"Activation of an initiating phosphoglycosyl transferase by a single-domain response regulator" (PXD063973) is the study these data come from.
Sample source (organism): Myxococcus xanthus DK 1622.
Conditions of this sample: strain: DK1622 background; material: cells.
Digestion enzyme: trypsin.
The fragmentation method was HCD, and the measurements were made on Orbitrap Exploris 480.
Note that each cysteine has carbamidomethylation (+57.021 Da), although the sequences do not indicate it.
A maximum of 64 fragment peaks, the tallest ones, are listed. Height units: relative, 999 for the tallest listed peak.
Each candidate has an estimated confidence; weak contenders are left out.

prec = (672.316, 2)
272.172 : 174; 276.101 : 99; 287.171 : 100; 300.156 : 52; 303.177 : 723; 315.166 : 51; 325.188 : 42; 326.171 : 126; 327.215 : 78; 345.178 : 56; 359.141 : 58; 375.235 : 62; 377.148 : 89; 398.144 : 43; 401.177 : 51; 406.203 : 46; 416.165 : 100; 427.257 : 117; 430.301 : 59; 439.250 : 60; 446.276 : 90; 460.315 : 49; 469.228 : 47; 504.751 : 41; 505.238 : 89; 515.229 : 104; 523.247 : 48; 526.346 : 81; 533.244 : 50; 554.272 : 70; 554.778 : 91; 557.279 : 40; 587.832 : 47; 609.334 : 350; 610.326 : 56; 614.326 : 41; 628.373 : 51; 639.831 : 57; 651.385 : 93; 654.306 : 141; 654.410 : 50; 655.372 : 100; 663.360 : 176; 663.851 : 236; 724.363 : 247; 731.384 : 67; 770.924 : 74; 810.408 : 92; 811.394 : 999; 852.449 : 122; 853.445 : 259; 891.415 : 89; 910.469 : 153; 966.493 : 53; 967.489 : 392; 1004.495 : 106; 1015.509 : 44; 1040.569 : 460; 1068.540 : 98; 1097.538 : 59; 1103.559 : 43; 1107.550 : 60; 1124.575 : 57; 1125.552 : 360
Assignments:
| m/z | ion |
|---|---|
| 276.101 | b3+ |
| 315.166 | int(GTGV) |
| 345.178 | int(TGVS) |
| 359.141 | b4-H2O+ |
| 375.235 | y3+ |
| 377.148 | b4+ |
| 406.203 | y7++ |
| 416.165 | b5-H2O+ |
| 446.276 | y4+ |
| 515.229 | b6-H2O+ |
| 533.244 | b6+ |
| 554.272 | y11-H2O++ |
| 554.778 | y11-H2O++ M+1 |
| 609.334 | y5+ |
| 724.363 | y6+ |
| 811.394 | y7+ |
| 910.469 | y8+ |
| 967.489 | y9+ |
| 1068.540 | y10+ |
| 1107.550 | y11-H2O+ |
| 1125.552 | y11+ |
Match: SMGTGVSN[Deamidated]YASLR - 99%
PTMs: deamidation on N8
Formula: C55H90N16O21S
Intensity explained: 44%
Bond coverage: 9 of 12
From protein: LarA-like N-terminal domain-containing protein (MXAN_1529, Q1DC42)